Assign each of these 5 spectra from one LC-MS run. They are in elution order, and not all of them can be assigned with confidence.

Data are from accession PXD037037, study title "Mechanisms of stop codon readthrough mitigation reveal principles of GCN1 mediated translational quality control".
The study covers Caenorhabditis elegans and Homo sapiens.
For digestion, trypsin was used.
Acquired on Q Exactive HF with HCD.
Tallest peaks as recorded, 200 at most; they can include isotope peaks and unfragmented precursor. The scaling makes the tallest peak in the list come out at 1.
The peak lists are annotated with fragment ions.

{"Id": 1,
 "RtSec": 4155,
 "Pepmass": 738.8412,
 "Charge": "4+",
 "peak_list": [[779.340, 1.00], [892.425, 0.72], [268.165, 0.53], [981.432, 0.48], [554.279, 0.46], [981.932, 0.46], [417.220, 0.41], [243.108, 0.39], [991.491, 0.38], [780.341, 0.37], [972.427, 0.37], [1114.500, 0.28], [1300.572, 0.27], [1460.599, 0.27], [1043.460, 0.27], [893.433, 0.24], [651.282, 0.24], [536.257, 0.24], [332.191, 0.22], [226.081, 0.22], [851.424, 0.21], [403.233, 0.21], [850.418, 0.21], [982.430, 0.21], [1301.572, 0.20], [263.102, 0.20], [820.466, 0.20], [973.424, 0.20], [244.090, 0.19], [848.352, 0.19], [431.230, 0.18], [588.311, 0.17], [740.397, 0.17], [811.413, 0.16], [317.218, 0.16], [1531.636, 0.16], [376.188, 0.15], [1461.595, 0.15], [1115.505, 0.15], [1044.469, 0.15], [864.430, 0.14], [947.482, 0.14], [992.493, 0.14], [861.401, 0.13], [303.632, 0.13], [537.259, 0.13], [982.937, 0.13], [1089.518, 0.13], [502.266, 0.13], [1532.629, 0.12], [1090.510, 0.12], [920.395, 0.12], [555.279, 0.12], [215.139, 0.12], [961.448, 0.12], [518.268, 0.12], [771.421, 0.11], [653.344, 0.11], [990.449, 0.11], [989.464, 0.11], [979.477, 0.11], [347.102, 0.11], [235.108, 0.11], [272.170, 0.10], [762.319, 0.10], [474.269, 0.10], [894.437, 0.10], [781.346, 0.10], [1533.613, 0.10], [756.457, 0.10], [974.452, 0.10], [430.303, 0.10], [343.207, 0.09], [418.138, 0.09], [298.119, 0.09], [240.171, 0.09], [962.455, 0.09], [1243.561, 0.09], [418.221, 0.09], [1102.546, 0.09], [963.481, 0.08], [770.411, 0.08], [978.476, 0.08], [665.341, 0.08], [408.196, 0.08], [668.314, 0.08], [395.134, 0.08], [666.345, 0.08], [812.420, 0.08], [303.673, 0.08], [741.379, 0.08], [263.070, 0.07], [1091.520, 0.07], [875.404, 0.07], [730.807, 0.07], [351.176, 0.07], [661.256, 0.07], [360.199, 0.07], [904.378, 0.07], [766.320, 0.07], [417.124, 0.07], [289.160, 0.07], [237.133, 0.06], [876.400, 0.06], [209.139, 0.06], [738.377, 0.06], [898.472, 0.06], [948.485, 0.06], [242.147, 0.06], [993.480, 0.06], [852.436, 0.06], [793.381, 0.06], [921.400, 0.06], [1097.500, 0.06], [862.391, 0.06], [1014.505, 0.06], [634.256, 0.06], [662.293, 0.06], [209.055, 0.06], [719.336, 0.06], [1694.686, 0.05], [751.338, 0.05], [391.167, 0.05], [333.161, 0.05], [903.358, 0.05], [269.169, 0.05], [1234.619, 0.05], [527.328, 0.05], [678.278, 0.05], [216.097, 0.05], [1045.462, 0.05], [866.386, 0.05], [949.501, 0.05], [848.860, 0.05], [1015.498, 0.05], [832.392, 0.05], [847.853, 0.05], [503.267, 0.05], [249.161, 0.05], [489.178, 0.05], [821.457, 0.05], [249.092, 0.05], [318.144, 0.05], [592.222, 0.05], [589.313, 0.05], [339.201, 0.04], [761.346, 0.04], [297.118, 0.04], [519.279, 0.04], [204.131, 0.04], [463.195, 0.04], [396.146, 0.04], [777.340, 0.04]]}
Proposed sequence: none found

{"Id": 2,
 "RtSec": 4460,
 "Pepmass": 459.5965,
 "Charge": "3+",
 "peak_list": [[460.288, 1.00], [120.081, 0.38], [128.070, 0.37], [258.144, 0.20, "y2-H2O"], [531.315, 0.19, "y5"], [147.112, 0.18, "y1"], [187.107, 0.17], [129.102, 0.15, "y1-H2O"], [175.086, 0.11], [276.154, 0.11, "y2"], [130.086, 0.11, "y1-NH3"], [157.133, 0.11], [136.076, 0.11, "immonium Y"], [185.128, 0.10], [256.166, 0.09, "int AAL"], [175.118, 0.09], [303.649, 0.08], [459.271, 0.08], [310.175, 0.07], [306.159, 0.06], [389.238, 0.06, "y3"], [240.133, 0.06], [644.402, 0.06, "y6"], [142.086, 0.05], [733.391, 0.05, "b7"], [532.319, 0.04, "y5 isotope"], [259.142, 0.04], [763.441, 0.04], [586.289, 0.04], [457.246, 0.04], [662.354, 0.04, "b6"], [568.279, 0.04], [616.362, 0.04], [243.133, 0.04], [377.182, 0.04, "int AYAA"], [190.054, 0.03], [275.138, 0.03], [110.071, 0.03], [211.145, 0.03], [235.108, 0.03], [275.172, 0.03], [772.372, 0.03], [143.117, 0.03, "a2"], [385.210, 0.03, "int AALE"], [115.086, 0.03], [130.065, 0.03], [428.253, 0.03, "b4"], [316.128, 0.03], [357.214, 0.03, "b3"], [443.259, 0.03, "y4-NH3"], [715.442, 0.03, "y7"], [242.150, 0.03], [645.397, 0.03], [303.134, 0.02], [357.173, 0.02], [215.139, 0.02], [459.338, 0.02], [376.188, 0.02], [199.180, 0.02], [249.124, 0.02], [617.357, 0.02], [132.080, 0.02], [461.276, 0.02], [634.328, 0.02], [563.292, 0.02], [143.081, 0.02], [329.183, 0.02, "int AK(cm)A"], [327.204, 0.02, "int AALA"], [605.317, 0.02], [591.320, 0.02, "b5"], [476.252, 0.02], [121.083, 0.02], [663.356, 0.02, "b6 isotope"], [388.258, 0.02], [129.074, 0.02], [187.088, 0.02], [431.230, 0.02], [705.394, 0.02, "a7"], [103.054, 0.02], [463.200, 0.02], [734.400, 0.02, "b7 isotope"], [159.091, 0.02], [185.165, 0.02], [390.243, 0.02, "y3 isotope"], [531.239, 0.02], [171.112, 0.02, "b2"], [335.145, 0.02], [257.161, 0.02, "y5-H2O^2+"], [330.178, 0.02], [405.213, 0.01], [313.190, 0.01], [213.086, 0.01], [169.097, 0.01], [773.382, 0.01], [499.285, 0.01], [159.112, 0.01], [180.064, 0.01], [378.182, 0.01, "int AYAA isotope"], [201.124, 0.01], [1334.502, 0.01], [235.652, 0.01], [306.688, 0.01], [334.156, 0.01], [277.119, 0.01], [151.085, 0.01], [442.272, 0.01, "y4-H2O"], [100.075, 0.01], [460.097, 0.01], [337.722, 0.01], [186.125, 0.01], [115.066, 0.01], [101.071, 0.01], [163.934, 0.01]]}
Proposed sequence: VAK(cm)AYAALAALEK (75%)

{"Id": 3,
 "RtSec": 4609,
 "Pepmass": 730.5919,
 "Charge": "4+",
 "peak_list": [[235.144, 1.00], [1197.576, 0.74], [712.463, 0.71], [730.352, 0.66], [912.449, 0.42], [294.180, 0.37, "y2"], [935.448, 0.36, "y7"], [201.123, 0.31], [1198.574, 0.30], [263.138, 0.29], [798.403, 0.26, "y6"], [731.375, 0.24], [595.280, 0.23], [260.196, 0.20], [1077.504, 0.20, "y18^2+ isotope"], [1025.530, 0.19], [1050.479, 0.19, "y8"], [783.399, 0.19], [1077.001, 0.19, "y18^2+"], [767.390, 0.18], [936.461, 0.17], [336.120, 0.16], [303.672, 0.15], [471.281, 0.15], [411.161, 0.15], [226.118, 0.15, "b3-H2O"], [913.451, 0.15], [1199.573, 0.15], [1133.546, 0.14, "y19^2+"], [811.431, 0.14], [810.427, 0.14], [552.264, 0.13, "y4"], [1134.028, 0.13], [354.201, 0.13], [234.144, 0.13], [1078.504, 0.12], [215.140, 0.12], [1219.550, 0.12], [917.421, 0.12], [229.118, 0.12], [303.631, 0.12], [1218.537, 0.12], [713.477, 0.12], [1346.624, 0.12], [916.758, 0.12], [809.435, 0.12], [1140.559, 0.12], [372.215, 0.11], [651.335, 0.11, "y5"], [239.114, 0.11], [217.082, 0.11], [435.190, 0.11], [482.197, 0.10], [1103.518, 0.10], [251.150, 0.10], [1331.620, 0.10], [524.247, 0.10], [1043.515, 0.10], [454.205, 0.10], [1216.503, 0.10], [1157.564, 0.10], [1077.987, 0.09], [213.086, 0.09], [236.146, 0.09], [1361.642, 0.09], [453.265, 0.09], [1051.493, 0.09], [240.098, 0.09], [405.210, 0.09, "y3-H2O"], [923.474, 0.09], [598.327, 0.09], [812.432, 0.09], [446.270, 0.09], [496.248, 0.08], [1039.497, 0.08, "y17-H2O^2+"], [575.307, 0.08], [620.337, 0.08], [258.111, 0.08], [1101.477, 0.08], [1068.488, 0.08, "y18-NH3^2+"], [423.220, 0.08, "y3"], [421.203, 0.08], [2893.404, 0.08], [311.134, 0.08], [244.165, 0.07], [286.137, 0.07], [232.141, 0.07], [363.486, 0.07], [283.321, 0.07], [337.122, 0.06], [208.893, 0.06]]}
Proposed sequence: ATAGDTHLGGEDFDNRLVN(deam)HFVEEFK (85%)
Molecular formula: C128H187N35O44 | Backbone bonds with an ion: 9 of 25

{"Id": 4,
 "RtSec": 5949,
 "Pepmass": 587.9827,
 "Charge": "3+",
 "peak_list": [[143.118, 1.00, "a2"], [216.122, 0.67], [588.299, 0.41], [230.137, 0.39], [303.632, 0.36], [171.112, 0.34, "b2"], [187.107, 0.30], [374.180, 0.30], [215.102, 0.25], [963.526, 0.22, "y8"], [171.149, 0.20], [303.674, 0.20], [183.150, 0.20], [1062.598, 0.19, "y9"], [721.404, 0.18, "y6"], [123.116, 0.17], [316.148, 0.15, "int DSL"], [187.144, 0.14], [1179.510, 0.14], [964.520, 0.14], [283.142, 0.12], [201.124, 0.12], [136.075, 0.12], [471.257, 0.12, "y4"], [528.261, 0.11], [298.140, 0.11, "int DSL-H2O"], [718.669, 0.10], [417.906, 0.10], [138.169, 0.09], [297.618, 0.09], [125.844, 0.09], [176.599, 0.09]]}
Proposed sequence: GLDVDSLVIEHIQVN(-nh3)K (25%); else GLDVDSLVIEHIQ(-nh3)VNK (15%)
The fragments leave the site open.

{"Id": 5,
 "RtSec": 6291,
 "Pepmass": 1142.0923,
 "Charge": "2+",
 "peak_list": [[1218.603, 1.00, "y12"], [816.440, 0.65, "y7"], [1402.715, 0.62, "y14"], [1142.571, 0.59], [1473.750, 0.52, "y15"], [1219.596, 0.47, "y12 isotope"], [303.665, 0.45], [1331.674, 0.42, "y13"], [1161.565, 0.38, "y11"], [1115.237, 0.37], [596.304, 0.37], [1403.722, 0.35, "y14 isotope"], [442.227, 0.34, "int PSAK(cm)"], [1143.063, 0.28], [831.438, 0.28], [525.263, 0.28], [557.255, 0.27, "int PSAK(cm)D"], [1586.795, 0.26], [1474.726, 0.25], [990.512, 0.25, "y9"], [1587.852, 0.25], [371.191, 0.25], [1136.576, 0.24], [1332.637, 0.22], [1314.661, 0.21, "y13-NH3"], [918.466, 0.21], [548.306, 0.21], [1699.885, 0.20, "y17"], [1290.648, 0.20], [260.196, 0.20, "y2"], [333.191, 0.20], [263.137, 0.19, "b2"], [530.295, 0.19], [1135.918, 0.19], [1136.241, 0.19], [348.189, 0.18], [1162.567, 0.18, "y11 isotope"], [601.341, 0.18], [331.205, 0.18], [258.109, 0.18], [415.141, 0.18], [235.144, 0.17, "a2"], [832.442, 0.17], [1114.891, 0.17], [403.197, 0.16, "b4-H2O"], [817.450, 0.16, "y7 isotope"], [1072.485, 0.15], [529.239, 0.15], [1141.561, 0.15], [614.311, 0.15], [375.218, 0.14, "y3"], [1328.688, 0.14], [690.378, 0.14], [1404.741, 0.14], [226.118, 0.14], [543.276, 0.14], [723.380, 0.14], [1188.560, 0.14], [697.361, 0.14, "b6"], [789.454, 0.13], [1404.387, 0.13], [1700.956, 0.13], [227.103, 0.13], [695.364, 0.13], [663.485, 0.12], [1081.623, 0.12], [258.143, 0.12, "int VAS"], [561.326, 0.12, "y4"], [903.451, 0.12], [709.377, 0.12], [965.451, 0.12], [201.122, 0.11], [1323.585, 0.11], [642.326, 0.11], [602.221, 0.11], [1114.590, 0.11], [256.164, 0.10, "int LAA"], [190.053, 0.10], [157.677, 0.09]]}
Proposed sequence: YVASYLLAALGGNSSPSAK(cm)DIK (75%)